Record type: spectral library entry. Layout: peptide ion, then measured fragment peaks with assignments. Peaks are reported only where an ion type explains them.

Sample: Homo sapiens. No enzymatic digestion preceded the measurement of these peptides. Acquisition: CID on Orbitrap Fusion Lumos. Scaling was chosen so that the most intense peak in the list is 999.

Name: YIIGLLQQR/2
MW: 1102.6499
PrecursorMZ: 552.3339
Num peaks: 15
249.160 543 a2
277.155 435 b2
303.178 137 y2
390.238 110 b3
414.258 589 y7^2+
431.236 363 y3
447.260 185 b4
527.293 87 y4-17
532.349 99 a5
560.344 158 b5
657.408 129 y5
673.429 209 b6
714.426 869 y6
801.489 115 b7
827.511 999 y7
How sure: almost certain, 99%

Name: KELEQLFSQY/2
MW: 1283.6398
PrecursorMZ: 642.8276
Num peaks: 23
292.129 68 y2-18
293.113 57 y2-17
310.140 81 y2
363.166 42 int FSQ
371.229 74 b3
380.145 96 y3-17
397.172 318 y3
488.262 53 b8^2+
500.272 138 b4
526.229 43 y4-18
543.286 149 b9-18^2+
544.241 223 y4
552.291 263 b9^2+
610.319 44 b5-18
611.304 122 b5-17
628.330 41 b5
657.324 112 y5
741.415 468 b6
785.380 103 y6
888.484 999 b7
914.423 52 y7
975.517 216 b8
1103.575 285 b9
How sure: almost certain, 99%